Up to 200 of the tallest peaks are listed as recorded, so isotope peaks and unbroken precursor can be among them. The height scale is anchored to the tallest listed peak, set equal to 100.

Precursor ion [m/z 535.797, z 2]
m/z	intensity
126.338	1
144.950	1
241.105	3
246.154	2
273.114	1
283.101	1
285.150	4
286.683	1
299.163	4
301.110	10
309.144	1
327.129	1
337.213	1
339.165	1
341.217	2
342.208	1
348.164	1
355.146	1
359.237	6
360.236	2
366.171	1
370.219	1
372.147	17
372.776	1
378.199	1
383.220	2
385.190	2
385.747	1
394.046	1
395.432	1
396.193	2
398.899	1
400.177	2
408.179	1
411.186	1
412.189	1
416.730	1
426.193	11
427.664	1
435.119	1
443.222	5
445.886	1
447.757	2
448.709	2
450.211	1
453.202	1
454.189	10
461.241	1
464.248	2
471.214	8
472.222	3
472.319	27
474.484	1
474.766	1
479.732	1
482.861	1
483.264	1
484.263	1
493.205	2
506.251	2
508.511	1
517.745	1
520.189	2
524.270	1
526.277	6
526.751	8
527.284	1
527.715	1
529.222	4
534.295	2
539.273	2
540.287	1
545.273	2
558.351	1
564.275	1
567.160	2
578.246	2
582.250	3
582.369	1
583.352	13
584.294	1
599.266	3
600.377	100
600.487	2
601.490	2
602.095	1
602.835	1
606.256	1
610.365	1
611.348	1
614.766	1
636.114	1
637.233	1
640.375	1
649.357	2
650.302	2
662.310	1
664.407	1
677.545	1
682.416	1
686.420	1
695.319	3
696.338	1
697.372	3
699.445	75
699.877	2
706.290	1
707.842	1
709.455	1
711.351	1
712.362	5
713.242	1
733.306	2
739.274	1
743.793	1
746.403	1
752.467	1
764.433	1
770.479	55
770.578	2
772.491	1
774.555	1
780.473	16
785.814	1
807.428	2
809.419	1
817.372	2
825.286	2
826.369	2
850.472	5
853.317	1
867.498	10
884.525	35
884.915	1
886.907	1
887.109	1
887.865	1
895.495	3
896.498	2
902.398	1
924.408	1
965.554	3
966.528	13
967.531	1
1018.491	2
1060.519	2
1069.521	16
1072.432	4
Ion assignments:
- 600.377: y5
- 699.445: y6
- 770.479: y7
- 884.525: y8
- 472.319: y4
- 372.147: b4
- 583.352: y5-17
- 301.110: b3
- 454.189: b5-17
- 867.498: y8-17
- 471.214: b5
- 359.237: y3
- 443.222: a5
- 712.362: b7
- 472.222: b5 M+1
- 599.266: b6
- 582.250: b6-17
- 695.319: b7-17
- 807.428: b8-18
- 246.154: y2
- 341.217: int. VQL
- 273.114: a3
- 385.747: y7(2+)
- 283.101: b3-18
- 342.208: y3-17
- 453.202: b5-18
- 682.416: y6-17
Matches: {"DANAVQLLAR": "secure, 99%"}
Calculated mass: 1069.5880 Da
Intensity explained: 64%
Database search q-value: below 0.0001
Protein match: AP-1 complex subunit gamma (PDIGIT_LOCUS6159, A0A9W4XIQ8)
Protein positions: 759-768
Taxon: Periconia digitata
Measured neutral mass: 1069.579 Da
Order not fixed by the main ion series: D1-A2, A9-R10

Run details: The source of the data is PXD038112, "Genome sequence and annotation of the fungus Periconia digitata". Sampled organism(s): Periconia digitata. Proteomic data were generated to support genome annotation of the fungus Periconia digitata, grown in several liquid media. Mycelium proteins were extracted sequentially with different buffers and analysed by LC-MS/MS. Experimental condition: strain: Y3 (CNCM I-4278); material: mycelium. Proteolysis: trypsin. The measurements were made on timsTOF Pro.